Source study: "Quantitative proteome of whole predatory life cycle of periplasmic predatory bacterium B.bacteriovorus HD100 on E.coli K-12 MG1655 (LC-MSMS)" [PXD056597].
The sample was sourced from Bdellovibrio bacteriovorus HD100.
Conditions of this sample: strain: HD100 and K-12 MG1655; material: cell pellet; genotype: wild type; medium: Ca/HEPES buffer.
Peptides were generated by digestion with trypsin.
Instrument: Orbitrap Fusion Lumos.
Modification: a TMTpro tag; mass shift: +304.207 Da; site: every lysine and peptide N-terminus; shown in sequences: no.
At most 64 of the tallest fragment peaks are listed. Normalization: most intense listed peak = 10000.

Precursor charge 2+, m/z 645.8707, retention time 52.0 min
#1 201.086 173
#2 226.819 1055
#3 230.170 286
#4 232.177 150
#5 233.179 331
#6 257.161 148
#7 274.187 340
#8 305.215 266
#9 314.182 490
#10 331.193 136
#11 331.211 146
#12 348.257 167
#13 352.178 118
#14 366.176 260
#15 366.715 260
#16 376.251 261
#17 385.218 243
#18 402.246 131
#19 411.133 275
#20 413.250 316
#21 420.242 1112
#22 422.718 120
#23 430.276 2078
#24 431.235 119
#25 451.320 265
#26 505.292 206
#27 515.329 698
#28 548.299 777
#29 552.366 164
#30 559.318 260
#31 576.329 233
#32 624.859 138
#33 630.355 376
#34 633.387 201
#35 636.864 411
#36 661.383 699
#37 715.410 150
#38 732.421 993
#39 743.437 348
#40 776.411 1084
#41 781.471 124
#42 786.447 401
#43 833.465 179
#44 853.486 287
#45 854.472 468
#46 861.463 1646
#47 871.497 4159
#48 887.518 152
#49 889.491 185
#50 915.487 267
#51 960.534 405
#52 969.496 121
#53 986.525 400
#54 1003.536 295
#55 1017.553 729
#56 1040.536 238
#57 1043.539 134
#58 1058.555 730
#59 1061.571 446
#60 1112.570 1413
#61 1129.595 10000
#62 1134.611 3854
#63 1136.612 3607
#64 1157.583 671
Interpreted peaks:
- 871.497: y8
- 430.276: y4
- 861.463: b5
- 420.242: b1
- 732.421: b4
- 548.299: b2
- 1017.553: b7
- 661.383: b3
- 314.182: y3-NH3
- 854.472: y8-NH3
- 636.864: parent-H2O++
- 960.534: b6
- 630.355: y6
- 743.437: y7
- 274.187: y2
- 413.250: y4-NH3
- 853.486: y8-H2O
- 305.215: intact tag
- 559.318: y5
- 633.387: a3
- 833.465: a5
- 257.161: y2-NH3
- 331.211: y3
Call: DQLAEVGVR, very high
Elemental formula: C49[13C]7H96N14[15N]2O18 | Theoretical neutral mass: 1289.7264 Da | Precursor error: +0.3 ppm | Intensity explained: 36% | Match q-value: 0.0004 | Species: Bdellovibrio bacteriovorus | Neutral mass: 1289.727 Da | Stretches of unproven order: V8-R9